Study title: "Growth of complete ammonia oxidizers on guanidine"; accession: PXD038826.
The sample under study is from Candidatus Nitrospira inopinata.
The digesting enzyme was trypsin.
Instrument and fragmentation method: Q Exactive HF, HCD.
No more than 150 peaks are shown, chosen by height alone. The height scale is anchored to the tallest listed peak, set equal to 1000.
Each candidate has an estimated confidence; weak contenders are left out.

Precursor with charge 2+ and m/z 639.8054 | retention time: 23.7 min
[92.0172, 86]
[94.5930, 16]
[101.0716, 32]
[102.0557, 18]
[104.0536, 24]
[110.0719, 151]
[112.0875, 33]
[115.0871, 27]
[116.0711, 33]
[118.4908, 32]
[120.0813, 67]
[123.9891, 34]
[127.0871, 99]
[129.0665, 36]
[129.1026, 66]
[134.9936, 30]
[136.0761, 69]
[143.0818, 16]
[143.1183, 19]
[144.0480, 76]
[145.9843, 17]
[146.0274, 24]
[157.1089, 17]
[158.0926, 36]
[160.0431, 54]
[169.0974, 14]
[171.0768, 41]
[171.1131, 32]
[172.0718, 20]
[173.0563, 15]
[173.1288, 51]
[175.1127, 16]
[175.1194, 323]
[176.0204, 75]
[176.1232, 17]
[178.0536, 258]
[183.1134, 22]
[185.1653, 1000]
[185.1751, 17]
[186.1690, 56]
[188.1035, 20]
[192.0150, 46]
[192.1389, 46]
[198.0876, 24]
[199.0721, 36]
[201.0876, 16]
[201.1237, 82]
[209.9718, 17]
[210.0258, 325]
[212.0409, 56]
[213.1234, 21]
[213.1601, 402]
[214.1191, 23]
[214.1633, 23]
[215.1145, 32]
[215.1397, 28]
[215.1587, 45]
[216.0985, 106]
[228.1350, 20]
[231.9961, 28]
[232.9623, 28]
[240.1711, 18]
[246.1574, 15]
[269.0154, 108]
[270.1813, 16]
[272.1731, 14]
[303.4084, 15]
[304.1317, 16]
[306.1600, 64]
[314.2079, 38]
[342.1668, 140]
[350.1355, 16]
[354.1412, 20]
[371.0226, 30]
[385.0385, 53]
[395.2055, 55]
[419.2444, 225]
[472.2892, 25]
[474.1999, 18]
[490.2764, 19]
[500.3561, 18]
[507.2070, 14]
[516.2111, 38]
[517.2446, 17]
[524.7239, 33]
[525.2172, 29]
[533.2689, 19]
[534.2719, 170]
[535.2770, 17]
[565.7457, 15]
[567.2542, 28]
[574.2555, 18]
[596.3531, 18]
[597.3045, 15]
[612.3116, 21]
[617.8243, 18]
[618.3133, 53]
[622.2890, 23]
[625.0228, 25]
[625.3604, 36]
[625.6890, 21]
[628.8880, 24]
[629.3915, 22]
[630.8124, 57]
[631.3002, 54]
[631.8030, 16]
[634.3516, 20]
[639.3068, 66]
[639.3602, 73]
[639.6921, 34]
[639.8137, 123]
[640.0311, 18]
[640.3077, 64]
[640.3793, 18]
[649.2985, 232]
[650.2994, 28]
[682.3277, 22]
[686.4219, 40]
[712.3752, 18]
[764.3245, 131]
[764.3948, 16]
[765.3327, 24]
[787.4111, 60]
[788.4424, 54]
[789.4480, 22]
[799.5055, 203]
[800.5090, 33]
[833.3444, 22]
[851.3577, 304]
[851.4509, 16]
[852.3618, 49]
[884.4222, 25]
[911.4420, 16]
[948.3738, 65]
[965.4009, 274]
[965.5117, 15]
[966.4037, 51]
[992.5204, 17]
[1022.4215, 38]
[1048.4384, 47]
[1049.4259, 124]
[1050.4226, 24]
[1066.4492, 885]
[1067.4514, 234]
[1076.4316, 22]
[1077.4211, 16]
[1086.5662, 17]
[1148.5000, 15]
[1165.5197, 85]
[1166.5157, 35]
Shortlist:
1. IVTNSDDDLMR, probability 99%
Modifications: none | Formula: C51H87N15O21S | Matched intensity: 55% | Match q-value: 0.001 | Protein match: Glutathionyl-hydroquinone reductase YqjG (yqjG, A0A0S4KQZ2) | Protein positions: 131-141 | Precursor neutral mass: 1277.596 Da | Residues whose order the peaks leave open: none
Ions assigned: imm. M at 104.0536; imm. R-NH3 at 112.0875; y(1)-H2O at 157.1089; y(1)-NH3 at 158.0926; internal-VT-CO at 173.1288; y(1) at 175.1194; y(1) M+1 at 176.1232; internal-VT-H2O at 183.1134; a(2) at 185.1653; a(2) M+1 at 186.1690; internal-TN-CO at 188.1035; internal-TN-H2O at 198.0876; internal-VT at 201.1237; b(2) at 213.1601; b(2) M+1 at 214.1633; internal-TN at 216.0985; y(2) at 306.1600; b(3) at 314.2079; y(3) at 419.2444; y(8)-H2O++ at 474.1999; y(4)-NH3 at 517.2446; y(9)-H2O++ at 524.7239; y(9)-NH3++ at 525.2172; y(4) at 534.2719; y(4) M+1 at 535.2770; y(10)-H2O++ at 574.2555; y(5) at 649.2985; y(5) M+1 at 650.2994; y(6) at 764.3245; y(6) M+1 at 765.3327; y(7)-H2O at 833.3444; y(7) at 851.3577; y(7) M+1 at 852.3618; y(8)-NH3 at 948.3738; y(8) at 965.4009; y(8) M+1 at 966.4037; y(9)-H2O at 1048.4384; y(9)-NH3 at 1049.4259; y(9)-NH3 M+1 at 1050.4226; y(9) at 1066.4492; y(9) M+1 at 1067.4514; y(10)-NH3 at 1148.5000; y(10) at 1165.5197; y(10) M+1 at 1166.5157